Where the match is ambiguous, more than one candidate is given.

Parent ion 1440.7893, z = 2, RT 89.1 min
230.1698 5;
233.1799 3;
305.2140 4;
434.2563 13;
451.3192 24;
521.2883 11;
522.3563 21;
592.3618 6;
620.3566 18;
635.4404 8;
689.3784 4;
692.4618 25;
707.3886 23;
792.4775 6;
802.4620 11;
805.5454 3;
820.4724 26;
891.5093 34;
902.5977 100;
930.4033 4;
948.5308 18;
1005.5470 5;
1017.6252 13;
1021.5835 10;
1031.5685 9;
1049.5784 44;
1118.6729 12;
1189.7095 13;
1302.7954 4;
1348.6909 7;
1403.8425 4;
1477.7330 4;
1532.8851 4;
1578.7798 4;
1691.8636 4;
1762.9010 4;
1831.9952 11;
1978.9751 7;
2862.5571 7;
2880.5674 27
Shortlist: {"[TMTpro]-ESVSLAGTPSDETLATDPLGLAK[TMTpro]": "almost certain, 99%"}
Theoretical neutral mass: 2879.5625 Da
Explained intensity: 96%
Cleavages seen: 20 of 22
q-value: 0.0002
Neutral mass: 2879.564 Da
Order not fixed by the main ion series: P9-D11
Fragment ions: tag ion at 305.2140, b1 at 434.2563, y1 at 451.3192, b2 at 521.2883, y2 at 522.3563, a3 at 592.3618, b3 at 620.3566, y3 at 635.4404, b4-H2O at 689.3784, y4 at 692.4618, b4 at 707.3886, a5 at 792.4775, b5-H2O at 802.4620, y5 at 805.5454, b5 at 820.4724, b6 at 891.5093, y6 at 902.5977, b7 at 948.5308, y7 at 1017.6252, a8 at 1021.5835, b8-H2O at 1031.5685, b8 at 1049.5784, y8 at 1118.6729, y9 at 1189.7095, y10 at 1302.7954, b11 at 1348.6909, y11 at 1403.8425, b12 at 1477.7330, y12 at 1532.8851, b13 at 1578.7798, b14 at 1691.8636, b15 at 1762.9010, y15 at 1831.9952, b17 at 1978.9751, parent at 2880.5674

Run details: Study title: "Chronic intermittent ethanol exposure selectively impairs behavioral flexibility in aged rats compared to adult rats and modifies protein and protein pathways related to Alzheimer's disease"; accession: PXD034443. Source species: Rattus norvegicus. The sample: material: hippocampus; time: aged (70 weeks old at start); tmt mix: ethanol gavage and water gavage rats; fraction: 21. Enzyme used for proteolysis: trypsin. The spectra were recorded on Q Exactive HF.